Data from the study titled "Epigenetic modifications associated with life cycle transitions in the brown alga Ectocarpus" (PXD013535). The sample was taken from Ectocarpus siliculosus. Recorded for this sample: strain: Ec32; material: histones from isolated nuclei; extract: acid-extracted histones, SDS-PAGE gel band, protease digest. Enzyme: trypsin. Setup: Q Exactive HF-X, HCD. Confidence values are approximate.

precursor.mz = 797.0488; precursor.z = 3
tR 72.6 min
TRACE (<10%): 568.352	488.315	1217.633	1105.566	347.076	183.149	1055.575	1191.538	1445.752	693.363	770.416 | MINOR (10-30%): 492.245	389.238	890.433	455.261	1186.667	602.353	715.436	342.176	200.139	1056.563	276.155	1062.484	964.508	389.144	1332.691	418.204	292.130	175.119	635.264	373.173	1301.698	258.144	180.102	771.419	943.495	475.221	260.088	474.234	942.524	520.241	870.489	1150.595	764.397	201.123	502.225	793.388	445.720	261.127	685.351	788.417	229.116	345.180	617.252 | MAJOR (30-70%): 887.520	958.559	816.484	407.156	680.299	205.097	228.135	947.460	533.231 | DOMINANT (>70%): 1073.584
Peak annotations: y1 (175.119), a2 (200.139), b2 (228.135), b3 (342.176), y3 (418.204), y7^2+ (445.720), b4 (455.261), y8^2+ (474.234), y4 (533.231), b5 (568.352), y5 (680.299), y6 (793.388), y7 (890.433), y8 (947.460), y9 (1062.484), y10 (1191.538)
Leading candidate: NLNIIQTQSGEEDGPLFDNER (confidence 99%)
Formula: C100H157N29O39
Calculated monoisotopic mass: 2388.1193 Da
Precursor mass error: +2.2 ppm
Matched intensity: 26%
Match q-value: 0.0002
From protein: Uncharacterized protein (Esi_0009_0081, D8LTP6)
Order taken from the database: N1-L2, Q6-E11, N19-E20